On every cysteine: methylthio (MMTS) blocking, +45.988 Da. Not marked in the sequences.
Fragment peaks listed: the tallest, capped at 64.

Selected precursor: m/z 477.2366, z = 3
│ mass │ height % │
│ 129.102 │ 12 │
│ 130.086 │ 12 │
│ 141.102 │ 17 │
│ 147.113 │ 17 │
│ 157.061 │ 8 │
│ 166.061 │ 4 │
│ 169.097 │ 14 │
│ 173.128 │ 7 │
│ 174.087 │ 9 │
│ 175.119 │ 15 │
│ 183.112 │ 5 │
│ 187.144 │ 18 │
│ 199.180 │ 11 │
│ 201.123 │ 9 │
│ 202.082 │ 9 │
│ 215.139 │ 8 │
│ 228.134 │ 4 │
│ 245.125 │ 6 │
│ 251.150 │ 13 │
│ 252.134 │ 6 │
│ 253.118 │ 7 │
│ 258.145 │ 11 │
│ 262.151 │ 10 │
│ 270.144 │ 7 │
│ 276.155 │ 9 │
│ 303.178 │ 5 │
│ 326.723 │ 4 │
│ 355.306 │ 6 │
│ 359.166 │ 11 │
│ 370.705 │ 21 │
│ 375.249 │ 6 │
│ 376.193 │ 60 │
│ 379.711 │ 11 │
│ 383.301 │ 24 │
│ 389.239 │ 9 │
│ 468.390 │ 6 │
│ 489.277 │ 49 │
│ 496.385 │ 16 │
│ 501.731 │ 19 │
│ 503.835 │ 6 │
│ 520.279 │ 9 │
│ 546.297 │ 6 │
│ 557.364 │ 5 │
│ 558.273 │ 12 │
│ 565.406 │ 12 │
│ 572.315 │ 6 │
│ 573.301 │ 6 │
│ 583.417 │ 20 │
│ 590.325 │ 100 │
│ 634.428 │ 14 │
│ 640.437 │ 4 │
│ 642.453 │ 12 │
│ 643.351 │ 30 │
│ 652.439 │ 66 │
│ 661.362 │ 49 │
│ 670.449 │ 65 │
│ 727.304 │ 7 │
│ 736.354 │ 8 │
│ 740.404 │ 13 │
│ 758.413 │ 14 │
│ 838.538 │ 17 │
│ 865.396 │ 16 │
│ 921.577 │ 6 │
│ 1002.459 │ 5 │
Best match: NSILHESEMLEK
Assignment confidence: fairly high
Alternatives: none in contention
PTMs: none | Mass error: -2.7 ppm | Share of listed intensity explained: 16% | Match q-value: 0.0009 | Protein match: RCK N-terminal domain-containing protein (MARPO_0055s0072, A0A2R6WVD4) | Protein positions: 402-413 | Taxon: Marchantia polymorpha | Observed mass: 1428.688 Da | Stretches of unproven order: N1-S2, S7-E8
Explained peaks:
y(8)^2: 501.731
y(1): 147.113
y(7): 865.396
y(1)-NH3: 130.086
y(9)^2: 558.273
y(1)-H2O: 129.102
y(2)-H2O: 258.145
a(2): 174.087
y(2): 276.155
b(2): 202.082
y(4): 520.279
y(3): 389.239
y(6): 736.354
y(8): 1002.459

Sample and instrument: Sample source (organism): Marchantia polymorpha. Proteolysis: trypsin. Note that the data were acquired on Orbitrap Exploris 480 with HCD fragmentation.